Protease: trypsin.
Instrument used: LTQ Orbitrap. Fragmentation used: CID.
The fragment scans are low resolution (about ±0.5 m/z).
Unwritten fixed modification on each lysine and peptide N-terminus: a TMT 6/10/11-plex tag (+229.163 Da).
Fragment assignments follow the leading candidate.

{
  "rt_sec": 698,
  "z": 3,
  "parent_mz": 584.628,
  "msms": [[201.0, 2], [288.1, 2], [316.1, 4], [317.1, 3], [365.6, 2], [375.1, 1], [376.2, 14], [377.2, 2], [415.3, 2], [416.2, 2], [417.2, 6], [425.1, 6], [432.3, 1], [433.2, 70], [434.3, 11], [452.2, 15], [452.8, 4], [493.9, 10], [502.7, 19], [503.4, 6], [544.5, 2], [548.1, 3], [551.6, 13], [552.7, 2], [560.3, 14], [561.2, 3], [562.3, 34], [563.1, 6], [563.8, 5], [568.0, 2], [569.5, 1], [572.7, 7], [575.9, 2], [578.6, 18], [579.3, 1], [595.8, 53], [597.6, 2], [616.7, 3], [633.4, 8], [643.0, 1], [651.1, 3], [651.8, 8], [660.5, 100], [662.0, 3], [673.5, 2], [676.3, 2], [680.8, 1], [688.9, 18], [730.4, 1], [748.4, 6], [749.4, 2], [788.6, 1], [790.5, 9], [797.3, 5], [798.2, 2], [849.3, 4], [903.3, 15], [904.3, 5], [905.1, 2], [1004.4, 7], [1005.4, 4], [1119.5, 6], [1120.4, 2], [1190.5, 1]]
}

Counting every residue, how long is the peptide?
Its length is 12 residues.

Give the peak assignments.
ion	m/z
y1 +K	376.2
y2 +G	433.2
y3 +E	562.3
y4 +A	633.4
y5 +D	748.4
y6 +T	849.3
y6(2+)	425.1
b4	676.3
b6 +NL	903.3
b6(2+)	452.2
b7 +T	1004.4
b7(2+)	502.7
b8 +D	1119.5
b8(2+)	560.3
b9 +A	1190.5
b9(2+)	595.8
b10(2+) +E	660.5
b11(2+) +G	688.9
b7-18(2+)	493.9
b8-18(2+)	551.6
precursor-18(3+)	578.6
y1 iso1	377.2
y2 iso1	434.3
y5 iso1	749.4
b6 iso1	904.3
b7 iso1	1005.4
b8 iso1	1120.4

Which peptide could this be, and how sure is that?
DSDENLTDAEGK (confident)

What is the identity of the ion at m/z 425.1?
m/z 425.1 = y6(2+); the last 6 residues (TDAEGK), charge 2+.

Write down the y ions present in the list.
y1, y2, y3, y4, y5 and y6.

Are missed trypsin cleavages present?
Missed cleavages: none.

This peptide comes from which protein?
Cell division cycle-associated protein 2 (CDCA2, Q69YH5), residues 209 to 220.